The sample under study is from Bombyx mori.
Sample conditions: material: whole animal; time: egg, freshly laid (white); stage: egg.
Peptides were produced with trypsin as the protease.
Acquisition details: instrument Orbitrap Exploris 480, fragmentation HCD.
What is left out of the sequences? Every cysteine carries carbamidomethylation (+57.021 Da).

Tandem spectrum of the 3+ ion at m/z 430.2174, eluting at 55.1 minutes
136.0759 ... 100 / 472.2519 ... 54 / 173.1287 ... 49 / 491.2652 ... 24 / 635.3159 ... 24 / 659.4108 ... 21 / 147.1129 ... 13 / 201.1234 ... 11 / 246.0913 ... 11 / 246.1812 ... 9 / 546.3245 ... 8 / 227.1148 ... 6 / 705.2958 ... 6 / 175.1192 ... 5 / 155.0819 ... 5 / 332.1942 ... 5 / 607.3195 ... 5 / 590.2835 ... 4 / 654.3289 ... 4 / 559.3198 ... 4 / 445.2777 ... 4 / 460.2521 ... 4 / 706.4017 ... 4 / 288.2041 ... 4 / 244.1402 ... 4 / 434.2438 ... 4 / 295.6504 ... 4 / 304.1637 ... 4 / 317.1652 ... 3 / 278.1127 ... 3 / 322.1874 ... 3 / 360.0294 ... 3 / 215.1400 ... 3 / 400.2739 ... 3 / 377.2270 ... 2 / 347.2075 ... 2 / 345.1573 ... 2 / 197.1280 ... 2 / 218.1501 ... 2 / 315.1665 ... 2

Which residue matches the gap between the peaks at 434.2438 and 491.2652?
A difference of 57.0214 is observed; it matches glycine (G), residue mass 57.0215.

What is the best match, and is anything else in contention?
SRIDYYGGMVK
Chance of being right: 99%

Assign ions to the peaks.
136.08 [imm. Y], 147.11 [y1], 227.11 [b2-17], 244.14 [b2], 246.09 [internal GGM], 246.18 [y2], 278.11 [internal YGG], 345.16 [internal GGMV], 434.24 [y4], 472.25 [b4], 491.27 [y5], 607.32 [a5], 635.32 [b5], 654.33 [y6]
Apparently also in the isolation window: TVLTLNAK/2 at m/z 430.27, with 201.12 [b2], 218.15 [y2], 332.19 [y3], 445.28 [y4], 546.32 [y5], 659.41 [y6]